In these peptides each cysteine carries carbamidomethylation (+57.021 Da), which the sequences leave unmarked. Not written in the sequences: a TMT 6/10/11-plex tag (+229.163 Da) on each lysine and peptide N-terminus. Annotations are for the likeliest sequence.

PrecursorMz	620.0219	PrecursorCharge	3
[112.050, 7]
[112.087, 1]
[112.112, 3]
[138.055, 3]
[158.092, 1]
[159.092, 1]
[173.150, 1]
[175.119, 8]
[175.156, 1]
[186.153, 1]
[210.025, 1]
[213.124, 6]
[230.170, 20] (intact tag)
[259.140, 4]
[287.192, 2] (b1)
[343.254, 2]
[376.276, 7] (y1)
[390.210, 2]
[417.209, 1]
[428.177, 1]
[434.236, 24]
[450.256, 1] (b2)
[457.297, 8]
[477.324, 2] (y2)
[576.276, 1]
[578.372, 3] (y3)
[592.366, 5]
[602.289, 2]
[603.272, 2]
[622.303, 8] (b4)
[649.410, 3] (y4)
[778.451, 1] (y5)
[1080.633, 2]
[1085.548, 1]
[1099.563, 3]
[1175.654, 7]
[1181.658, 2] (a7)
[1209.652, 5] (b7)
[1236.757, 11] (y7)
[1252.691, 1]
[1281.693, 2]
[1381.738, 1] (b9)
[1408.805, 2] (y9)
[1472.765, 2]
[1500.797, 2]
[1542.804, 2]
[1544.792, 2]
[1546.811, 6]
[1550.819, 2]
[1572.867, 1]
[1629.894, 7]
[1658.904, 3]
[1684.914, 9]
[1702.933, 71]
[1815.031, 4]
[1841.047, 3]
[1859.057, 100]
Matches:
1) GYGDKTEATTK 0.90
Chemical formula: C73[13C]12H139N16[15N]3O26
Mass error: -0.7 ppm
Explained intensity: 18%
Neutral mass: 1857.044 Da
Order taken from the database: G3-D4, K5-T6

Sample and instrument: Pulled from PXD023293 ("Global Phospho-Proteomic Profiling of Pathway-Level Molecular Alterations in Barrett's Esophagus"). The sample originates from Homo sapiens. The digesting enzyme was trypsin. Acquisition was done on Q Exactive HF-X. Charge deconvolution was applied to those fragments whose charge was readable.